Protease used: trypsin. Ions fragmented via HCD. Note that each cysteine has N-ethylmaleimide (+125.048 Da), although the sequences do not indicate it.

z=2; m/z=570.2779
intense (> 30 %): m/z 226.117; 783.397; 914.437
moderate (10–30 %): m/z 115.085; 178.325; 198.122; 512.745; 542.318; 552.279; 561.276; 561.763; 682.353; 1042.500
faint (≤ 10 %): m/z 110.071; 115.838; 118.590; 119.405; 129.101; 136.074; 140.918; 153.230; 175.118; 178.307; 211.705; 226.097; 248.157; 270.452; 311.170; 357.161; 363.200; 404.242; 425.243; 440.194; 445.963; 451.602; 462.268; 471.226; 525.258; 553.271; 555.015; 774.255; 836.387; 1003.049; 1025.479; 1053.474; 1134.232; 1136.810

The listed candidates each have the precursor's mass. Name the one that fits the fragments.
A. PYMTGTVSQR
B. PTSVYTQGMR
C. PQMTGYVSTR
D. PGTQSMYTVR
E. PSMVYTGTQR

Pick C, PQMTGYVSTR. How many b and y ions does each candidate match? 2 for A, 3 for B, 9 for C, 3 for D and 2 for E.

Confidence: 0.99
Peaks accounted for: 136.074: Imm-Y; 175.118: y1; 198.122: a2; 226.117: b2; 357.161: b3; 363.200: y3; 440.194: b4-H2O; 462.268: y4; 512.745: y9-H2O^2+; 561.276: p-H2O^2+; 561.763: p-NH3^2+; 682.353: y6; 783.397: y7; 914.437: y8; 1025.479: y9-NH3; 1042.500: y9